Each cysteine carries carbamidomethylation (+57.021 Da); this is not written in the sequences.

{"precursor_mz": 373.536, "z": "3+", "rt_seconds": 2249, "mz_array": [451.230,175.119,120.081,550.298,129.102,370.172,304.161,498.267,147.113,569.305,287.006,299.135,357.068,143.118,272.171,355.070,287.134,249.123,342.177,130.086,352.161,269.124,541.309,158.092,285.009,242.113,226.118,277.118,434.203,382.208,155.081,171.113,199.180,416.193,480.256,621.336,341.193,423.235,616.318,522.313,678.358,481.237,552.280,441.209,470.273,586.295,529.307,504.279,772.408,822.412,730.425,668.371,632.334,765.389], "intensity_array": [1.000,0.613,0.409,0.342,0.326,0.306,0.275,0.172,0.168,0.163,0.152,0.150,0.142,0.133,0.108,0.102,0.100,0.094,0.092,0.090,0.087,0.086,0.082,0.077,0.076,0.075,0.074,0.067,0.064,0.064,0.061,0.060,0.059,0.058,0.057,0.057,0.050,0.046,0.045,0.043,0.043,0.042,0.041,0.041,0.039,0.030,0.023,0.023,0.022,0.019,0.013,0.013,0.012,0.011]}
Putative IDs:
* KAPGSGAVFER (prob. 99%)
PTMs: none
Calculated mass: 1117.5880 Da
Cleavages seen: 8 of 10
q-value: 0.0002
Precursor neutral mass: 1117.586 Da
Order taken from the database: K1-P3
Assignments: 120.081 imm(F), 143.118 int. AV-CO, 155.081 int. PG, 158.092 y1-NH3, 171.113 int. AV, 175.119 y1, 226.118 y3^2, 242.113 int. PGS, 249.123 int. FE-CO, 277.118 int. FE, 287.134 y2-NH3, 299.135 int. PGSG, 304.161 y2, 370.172 int. PGSGA, 423.235 b5-H2O, 434.203 y3-NH3, 451.230 y3, 470.273 a6, 480.256 b6-H2O, 481.237 b6-NH3, 498.267 b6, 541.309 a7, 550.298 y4, 552.280 b7-NH3, 569.305 b7, 621.336 y5, 668.371 b8, 678.358 y6, 765.389 y7, 822.412 y8

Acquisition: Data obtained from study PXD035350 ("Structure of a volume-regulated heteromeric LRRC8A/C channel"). Species in the dataset: Homo sapiens and Mus musculus. Proteins were digested with trypsin. Recorded on Orbitrap Exploris 480.